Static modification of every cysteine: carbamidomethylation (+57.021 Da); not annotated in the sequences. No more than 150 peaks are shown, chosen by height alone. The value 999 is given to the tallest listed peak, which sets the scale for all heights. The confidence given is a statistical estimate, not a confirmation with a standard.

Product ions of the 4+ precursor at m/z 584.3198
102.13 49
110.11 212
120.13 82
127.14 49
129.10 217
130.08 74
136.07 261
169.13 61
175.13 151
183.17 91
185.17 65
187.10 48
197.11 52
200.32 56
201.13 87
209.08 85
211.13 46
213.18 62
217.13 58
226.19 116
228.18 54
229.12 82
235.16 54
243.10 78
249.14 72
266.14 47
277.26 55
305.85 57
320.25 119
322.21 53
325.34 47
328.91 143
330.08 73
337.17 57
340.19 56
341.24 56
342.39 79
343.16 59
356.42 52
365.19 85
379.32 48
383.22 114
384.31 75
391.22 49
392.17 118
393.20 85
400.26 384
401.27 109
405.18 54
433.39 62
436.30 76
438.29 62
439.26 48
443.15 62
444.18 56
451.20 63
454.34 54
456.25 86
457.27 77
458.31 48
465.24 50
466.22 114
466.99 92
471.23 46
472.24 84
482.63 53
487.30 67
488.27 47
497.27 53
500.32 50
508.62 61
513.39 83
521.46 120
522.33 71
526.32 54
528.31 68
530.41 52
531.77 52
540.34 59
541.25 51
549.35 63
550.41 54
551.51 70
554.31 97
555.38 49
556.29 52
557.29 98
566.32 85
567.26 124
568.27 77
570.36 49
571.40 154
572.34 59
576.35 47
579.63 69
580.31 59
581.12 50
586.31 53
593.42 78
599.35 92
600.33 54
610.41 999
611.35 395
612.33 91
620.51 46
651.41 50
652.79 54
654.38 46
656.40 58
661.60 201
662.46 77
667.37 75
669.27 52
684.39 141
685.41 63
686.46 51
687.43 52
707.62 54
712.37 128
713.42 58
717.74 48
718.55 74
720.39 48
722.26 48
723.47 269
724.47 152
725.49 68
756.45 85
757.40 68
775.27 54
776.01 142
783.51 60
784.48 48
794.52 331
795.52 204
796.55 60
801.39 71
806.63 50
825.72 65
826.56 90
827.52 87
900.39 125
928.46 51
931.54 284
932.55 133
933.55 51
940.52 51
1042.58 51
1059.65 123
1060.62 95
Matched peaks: 175.13 y1 +R; 400.26 y3 +PQ; 513.39 y4 +L; 610.41 y5 +P; 723.47 y6 +I; 794.52 y7 +A; 931.54 y8 +H; 1059.65 y9 +Q; 661.60 y11^2 +YV; 229.12 b4^2; 571.40 b5 +N; 684.39 b6 +L; 900.39 b8 +TD; 383.22 y3-NH3; 554.31 b5-NH3; 110.11 imm H; 136.07 imm Y; 401.27 y3 13C; 572.34 b5 13C; 611.35 y5 13C; 685.41 b6 13C; 724.47 y6 13C; 795.52 y7 13C; 932.55 y8 13C; 1060.62 y9 13C
Assignment: VNKDNLTDLYVQHAIPLPQR
Conf.: high
Modified residues: none; Theoretical neutral mass: 2333.2492 Da; Precursor error: +0.4 ppm; Intensity explained: 38%; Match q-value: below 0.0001; Organism: Mus musculus; Precursor neutral mass: 2333.250 Da

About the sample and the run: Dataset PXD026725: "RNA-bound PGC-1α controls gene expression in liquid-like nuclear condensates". organism=Mus musculus. For digestion, trypsin was used. Low-resolution MS/MS; allow 0.5 m/z on fragment masses.